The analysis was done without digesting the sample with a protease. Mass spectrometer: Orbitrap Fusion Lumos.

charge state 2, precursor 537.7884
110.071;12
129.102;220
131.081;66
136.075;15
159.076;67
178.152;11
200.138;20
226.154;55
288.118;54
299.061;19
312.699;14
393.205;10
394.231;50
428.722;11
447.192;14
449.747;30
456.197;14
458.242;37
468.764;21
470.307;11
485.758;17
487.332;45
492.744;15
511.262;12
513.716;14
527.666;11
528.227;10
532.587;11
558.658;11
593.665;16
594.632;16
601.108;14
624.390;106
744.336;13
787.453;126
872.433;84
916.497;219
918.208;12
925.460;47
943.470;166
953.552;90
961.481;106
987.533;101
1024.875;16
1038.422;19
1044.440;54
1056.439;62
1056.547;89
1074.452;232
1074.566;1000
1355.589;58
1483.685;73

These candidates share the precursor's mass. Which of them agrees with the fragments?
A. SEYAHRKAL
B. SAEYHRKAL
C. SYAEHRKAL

B fits best.

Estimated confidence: very strong
Matched peaks: {"H immonium": 110.07, "a2": 131.08, "Y immonium": 136.08, "b2": 159.08, "b3": 288.12, "y5++": 312.70, "y6++": 394.23, "y7-H2O++": 449.75, "y4-NH3": 470.31, "y8-NH3++": 485.76, "y4": 487.33, "y5": 624.39, "b6": 744.34, "y6": 787.45, "b7": 872.43, "y7": 916.50, "b8-H2O": 925.46, "b8": 943.47, "y8": 987.53, "precursor": 1074.57}